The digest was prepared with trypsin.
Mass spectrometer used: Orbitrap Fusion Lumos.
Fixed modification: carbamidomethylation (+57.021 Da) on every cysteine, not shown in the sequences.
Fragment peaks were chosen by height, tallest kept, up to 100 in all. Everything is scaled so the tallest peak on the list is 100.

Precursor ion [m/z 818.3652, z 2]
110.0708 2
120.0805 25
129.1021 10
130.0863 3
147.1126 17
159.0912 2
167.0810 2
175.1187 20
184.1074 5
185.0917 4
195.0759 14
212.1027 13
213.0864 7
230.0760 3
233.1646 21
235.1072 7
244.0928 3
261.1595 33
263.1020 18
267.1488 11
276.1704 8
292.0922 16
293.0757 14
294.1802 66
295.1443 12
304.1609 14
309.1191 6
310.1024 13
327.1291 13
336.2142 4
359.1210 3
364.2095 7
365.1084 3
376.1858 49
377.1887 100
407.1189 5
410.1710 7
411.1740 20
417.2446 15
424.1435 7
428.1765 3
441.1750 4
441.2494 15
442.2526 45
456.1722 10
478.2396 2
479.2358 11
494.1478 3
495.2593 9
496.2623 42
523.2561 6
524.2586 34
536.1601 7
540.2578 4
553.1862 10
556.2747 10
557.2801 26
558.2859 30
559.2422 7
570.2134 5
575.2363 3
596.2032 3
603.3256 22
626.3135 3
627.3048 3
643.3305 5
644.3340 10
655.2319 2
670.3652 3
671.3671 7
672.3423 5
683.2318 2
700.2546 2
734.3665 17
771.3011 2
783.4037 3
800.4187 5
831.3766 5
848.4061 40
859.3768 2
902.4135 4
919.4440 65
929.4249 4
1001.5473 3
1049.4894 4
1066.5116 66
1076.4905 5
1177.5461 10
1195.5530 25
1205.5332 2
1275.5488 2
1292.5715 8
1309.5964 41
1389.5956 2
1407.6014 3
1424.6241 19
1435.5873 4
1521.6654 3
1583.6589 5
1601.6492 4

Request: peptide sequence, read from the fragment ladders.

The precursor appears at m/z 818.3652 with charge 2+; its neutral mass is 1634.716 Da.

y series, C-terminal residue first, counted from water plus a proton (19.018):
y1 175.1187: +156.1009 = R
y2 304.1609: +129.0422 = E
y3 417.2446: +113.0837 = L/I
y4 603.3256: +186.0810 = W
y5 734.3665: +131.0409 = M
y6 848.4061: +114.0396 = N
y7 919.4440: +71.0379 = A
y8 1066.5116: +147.0676 = F
y9 1195.5530: +129.0414 = E
y10 1309.5964: +114.0434 = N
y11 1424.6241: +115.0277 = D
y12 1521.6654: +97.0413 = P
From the last y ion up to MH+: 114.06 = N

For the b series, read from the N-terminus and start from a proton (1.007):
b2 212.1027: +211.0954 = a mass that would fit N + P
b3 327.1291: +115.0264 = D
b4 441.1750: +114.0459 = N
b5 570.2134: +129.0384 = E

The match is NPDNEFANMWIER (calculated mass 1634.715 Da). Caveat: nothing in these steps tells L from I.

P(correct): 99%
Labelled peaks:
120.0805,imm. F
159.0912,imm. W
175.1187,y1
184.1074,a2
195.0759,b2-NH3
212.1027,b2
304.1609,y2
309.1191,b3-H2O
310.1024,b3-NH3
327.1291,b3
359.1210,int DNE
417.2446,y3
424.1435,b4-NH3
441.1750,b4
456.1722,int PDNE
553.1862,b5-NH3
570.2134,b5
603.3256,y4
700.2546,b6-NH3
734.3665,y5
831.3766,y6-NH3
848.4061,y6
902.4135,y7-NH3
919.4440,y7
1049.4894,y8-NH3
1066.5116,y8
1177.5461,y9-H2O
1195.5530,y9
1292.5715,y10-NH3
1309.5964,y10
1407.6014,y11-NH3
1424.6241,y11
1521.6654,y12